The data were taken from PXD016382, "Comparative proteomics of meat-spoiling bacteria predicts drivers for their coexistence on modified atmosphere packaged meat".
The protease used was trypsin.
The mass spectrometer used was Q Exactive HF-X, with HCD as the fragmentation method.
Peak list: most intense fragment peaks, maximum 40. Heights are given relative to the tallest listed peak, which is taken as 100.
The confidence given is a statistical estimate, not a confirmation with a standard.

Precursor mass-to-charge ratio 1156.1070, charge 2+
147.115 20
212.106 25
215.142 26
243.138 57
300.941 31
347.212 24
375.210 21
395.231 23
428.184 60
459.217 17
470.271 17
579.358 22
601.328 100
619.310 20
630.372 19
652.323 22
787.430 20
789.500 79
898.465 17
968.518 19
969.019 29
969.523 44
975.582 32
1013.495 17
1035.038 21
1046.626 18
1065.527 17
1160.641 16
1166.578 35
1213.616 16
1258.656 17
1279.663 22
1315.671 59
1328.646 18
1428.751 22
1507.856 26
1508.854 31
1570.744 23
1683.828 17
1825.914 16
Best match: TLTTAMADQNAFAWPIALFTK
P(correct): 0.90
Molecular formula: C107H163N25O30S; Calculated mass: 2310.1718 Da; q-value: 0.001; Residues whose order the peaks leave open: T1-L2, T3-F12, P15-I16, A17-L18, F19-T20
Ion assignments:
  789.500 y7
  975.582 y8
  215.142 b2
  395.231 y3
  579.358 y5
  147.115 y1
  1046.626 y9
  470.271 b5-H2O